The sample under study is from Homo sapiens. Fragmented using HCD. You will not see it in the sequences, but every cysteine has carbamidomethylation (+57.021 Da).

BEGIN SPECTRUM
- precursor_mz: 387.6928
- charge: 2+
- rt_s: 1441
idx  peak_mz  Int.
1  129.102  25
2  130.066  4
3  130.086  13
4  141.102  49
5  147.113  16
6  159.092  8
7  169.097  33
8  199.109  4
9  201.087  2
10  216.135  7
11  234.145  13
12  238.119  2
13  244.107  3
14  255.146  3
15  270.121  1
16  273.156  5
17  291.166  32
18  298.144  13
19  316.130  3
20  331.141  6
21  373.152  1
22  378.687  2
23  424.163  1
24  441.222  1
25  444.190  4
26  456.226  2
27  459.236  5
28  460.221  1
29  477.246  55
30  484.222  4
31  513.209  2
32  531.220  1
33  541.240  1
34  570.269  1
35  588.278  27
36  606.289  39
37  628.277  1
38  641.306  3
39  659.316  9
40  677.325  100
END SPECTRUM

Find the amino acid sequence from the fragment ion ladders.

Precursor at m/z 387.6928 and 2+, hence neutral mass 773.371 Da.

Stepping through the y ions from the C-terminus, beginning from water plus a proton (19.018):
y1 147.113: +128.095 = K
y2 234.145: +87.032 = S
y3 291.166: +57.021 = G
y4 477.246: +186.080 = W
y5 606.289: +129.043 = E
y6 677.325: +71.036 = A
How far from the last y ion to MH+? 97.05 = P

Stepping through the b ions from the N-terminus, beginning from a proton (1.007):
b2 169.097: +168.090 = possibly A + P (order not shown)
b4 484.222: +315.125 = possibly E + W (order not shown)
b5 541.240: +57.018 = G
b6 628.277: +87.037 = S
Delta mass, final b ion to full peptide (MH+ minus water): 128.09 = K

For the matched peptide, PAEWGSK, the calculated mass is 773.371 Da.

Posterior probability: 0.99
Peak labels: 677.325 (y(6)), 477.246 (y(4)), 141.102 (a(2)), 606.289 (y(5)), 169.097 (b(2)), 291.166 (y(3)), 588.278 (y(5)-H2O), 129.102 (y(1)-H2O), 147.113 (y(1)), 234.145 (y(2)), 130.086 (y(1)-NH3), 659.316 (y(6)-H2O), 159.092 (immonium W), 216.135 (y(2)-H2O), 331.141 (int(WGS)), 459.236 (y(4)-H2O), 273.156 (y(3)-H2O), 444.190 (int(AEWG)), 484.222 (b(4)), 316.130 (int(EW)), 244.107 (int(WG)), 378.687 (p-H2O^2), 201.087 (int(AE)), 456.226 (a(4)), 628.277 (b(6)), 373.152 (int(EWG)), 541.240 (b(5)), 460.221 (y(4)-NH3)